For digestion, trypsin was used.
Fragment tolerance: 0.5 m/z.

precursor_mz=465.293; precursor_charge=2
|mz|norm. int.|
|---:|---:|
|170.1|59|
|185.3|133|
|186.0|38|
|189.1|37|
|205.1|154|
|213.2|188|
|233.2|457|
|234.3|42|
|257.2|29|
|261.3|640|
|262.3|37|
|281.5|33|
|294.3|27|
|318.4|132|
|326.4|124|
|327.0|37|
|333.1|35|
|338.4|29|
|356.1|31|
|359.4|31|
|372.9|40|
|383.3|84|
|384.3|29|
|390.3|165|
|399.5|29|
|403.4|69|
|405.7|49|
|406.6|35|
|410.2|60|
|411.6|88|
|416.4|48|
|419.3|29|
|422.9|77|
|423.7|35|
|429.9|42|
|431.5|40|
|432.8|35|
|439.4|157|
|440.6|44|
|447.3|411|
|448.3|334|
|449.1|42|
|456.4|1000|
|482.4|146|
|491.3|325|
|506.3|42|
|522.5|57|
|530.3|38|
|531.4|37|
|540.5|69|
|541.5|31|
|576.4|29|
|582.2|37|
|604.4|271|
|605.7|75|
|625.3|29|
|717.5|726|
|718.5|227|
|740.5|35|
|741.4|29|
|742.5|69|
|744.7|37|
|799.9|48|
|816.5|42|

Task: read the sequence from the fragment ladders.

With a charge of 2+, the precursor at m/z 465.293 amounts to 928.571 Da as a neutral molecule.

Reading the y ions from the C-terminus, with water plus a proton (19.018) as the start:
y? 333.1: +314.1 = a gap (could be K/Q + W, in either order)
y? 390.3: +57.2 = G
y? 491.3: +101.0 = T
y? 604.4: +113.1 = L/I
y? 717.5: +113.1 = L/I
y? 816.5: +99.0 = V
How far from the last y ion to MH+? 113.1 = L/I

Start at 1.007 (a proton) and follow the b series from the N-terminus:
b2 213.2: +212.2 = a gap (could be D + P, or L/I + V, in either order)
b3 326.4: +113.2 = L/I
b4 439.4: +113.0 = L/I
b5 540.5: +101.1 = T

Sequence with mass gaps: LVLLTG[gap 314.1]. Read L as L or I.

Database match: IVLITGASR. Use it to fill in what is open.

314.1 = ASR (calculated 314.170)
Calculated mass 928.571 Da; observed 928.571 Da.

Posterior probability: 99%
Fragment matches: [(333.1, "y(3)"), (390.3, "y(4)"), (491.3, "y(5)"), (604.4, "y(6)"), (717.5, "y(7)"), (816.5, "y(8)"), (213.2, "b(2)"), (326.4, "b(3)"), (439.4, "b(4)"), (540.5, "b(5)"), (522.5, "b(5)-H2O"), (185.3, "a(2)"), (456.4, "p-H2O++"), (440.6, "b(4) isotope"), (541.5, "b(5) isotope"), (718.5, "y(7) isotope")]